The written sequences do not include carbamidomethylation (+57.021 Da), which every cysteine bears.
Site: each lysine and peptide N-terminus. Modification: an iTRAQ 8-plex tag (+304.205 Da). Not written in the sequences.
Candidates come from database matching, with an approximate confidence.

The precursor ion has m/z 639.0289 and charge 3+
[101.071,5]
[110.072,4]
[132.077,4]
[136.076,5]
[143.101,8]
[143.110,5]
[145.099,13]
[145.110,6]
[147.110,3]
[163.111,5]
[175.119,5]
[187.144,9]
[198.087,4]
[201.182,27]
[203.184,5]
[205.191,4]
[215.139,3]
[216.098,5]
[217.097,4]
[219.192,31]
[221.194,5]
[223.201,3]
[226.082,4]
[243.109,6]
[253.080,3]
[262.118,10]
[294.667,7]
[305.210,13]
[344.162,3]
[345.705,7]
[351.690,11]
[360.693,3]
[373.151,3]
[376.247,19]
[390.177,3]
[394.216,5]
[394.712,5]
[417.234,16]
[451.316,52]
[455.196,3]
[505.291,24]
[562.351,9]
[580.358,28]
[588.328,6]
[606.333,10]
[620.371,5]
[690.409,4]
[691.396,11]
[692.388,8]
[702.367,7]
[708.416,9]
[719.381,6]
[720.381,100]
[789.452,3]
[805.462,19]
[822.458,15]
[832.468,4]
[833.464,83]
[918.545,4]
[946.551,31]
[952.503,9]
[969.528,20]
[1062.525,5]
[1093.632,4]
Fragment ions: immonium Q = 101.071 | int. TN-18 = 198.087 | int. TN = 216.098 | int. NQ = 243.109 | int. FN = 262.118 | tag ion = 305.210 | y(3)-18^2 = 345.705 | b(1) = 376.247 | int. FNQ = 390.177 | y(1) = 451.316 | b(2) = 505.291 | y(2)-18 = 562.351 | y(2) = 580.358 | b(3)-18 = 588.328 | b(3) = 606.333 | y(3)-18 = 690.409 | y(3)-17 = 691.396 | a(4) = 692.388 | b(4)-18 = 702.367 | y(3) = 708.416 | b(4) = 720.381 | y(4) = 822.458 | b(5) = 833.464 | b(6) = 946.551 | y(5)-17 = 952.503 | y(5) = 969.528
Hits:
#1 AETNLIFNQEK [0.99]
Elemental formula: C71[13C]14H139N21[15N]2O26 | Theoretical neutral mass: 1914.0672 Da | Mass error: -1.2 ppm | Protein: Integrin alpha 8 (C7M84_014185, A0A3R7QHL0) | Location: 599-609 | Protein's organism: Penaeus vannamei | Neutral mass: 1914.065 Da | Residues the ladder does not order: none

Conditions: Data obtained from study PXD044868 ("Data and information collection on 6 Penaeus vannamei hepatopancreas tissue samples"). Organism(s): Penaeus vannamei. The sample: material: hepatopancreas; treatment: white spot syndrome virus infection; time: 12 h post infection. Proteins were subjected to digestion with trypsin. Measurements were performed with Q Exactive HF as the instrument.